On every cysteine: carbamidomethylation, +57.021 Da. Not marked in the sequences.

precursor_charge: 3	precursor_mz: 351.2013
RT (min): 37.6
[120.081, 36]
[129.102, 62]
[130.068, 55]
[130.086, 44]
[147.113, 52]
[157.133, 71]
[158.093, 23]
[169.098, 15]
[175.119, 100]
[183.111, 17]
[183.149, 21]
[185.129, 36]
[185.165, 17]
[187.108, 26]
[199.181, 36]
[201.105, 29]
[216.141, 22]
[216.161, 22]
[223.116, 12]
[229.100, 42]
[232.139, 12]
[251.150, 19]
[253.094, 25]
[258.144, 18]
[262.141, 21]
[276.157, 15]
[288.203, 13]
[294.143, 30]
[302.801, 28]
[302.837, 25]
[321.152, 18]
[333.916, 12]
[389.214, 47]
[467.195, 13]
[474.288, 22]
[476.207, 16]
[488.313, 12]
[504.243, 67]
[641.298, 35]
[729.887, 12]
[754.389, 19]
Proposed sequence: IALLHDVDR
Conf.: high, 99%
Alternative assignments: nothing close
Chemical formula: C46H78N14O14
Precursor error: -0.1 ppm
Protein match: Modulator of DNA gyrase (tldD, B4EX37)
Location: 135-143
Organism: Proteus mirabilis
Residues the ladder does not order: I1-A2, V7-D8
Assigned peaks:
[120.081, 36] <?>
[129.102, 62] <?>
[130.068, 55] <?>
[130.086, 44] <?>
[147.113, 52] <?>
[157.133, 71] <a2+>
[158.093, 23] <y1-NH3+>
[169.098, 15] <?>
[175.119, 100] <y1+>
[183.111, 17] <?>
[183.149, 21] <?>
[185.129, 36] <b2+>
[185.165, 17] <?>
[187.108, 26] <?>
[199.181, 36] <?>
[201.105, 29] <?>
[216.141, 22] <?>
[216.161, 22] <?>
[223.116, 12] <?>
[229.100, 42] <?>
[232.139, 12] <?>
[251.150, 19] <?>
[253.094, 25] <?>
[258.144, 18] <?>
[262.141, 21] <?>
[276.157, 15] <?>
[288.203, 13] <?>
[294.143, 30] <?>
[302.801, 28] <?>
[302.837, 25] <?>
[321.152, 18] <y5++>
[333.916, 12] <?>
[389.214, 47] <y3+>
[467.195, 13] <?>
[474.288, 22] <?>
[476.207, 16] <?>
[488.313, 12] <?>
[504.243, 67] <y4+>
[641.298, 35] <y5+>
[729.887, 12] <?>
[754.389, 19] <y6+>

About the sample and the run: Species listed for the study: Candida albicans and Proteus mirabilis HI4320. Experimental condition: strain: HI4320; medium: KBM cell culture medium; treatment: none (unconditioned medium); time: 5 h. The enzyme used for digestion was trypsin. Acquisition instrument: Q Exactive HF.